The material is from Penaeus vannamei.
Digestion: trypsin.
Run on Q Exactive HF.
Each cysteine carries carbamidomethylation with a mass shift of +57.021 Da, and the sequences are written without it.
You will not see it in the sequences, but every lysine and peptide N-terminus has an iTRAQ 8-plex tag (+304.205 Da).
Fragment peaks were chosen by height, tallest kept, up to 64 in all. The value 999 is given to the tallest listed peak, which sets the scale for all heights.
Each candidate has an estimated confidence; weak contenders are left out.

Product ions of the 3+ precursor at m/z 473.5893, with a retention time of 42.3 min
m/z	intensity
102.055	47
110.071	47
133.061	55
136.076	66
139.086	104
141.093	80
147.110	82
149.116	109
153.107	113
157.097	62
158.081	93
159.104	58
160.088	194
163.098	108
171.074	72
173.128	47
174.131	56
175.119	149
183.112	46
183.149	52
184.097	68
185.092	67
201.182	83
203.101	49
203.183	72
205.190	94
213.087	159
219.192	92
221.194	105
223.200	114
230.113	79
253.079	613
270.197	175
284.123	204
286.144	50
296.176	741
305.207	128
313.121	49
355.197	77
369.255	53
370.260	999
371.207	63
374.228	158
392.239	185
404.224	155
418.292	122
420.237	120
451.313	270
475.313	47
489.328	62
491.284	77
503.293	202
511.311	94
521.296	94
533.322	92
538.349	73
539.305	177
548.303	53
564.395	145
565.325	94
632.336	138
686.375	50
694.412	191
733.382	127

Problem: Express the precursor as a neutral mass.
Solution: 1417.746 Da; that is (m/z − 1.00728) times 3.

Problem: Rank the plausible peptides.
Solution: SFFTEVTQR, 99%

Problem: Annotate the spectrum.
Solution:
y(4) 503.293
b(1) 392.239
b(2) 539.305
y(3) 404.224
y(1) 175.119
y(5) 632.336
y(6) 733.382
a(2) 511.311
b(2)-H2O 521.296
b(3) 686.375
E immonium 102.055

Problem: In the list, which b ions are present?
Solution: b1, b2 and b3.

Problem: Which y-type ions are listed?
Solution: y1, y3, y4, y5 and y6.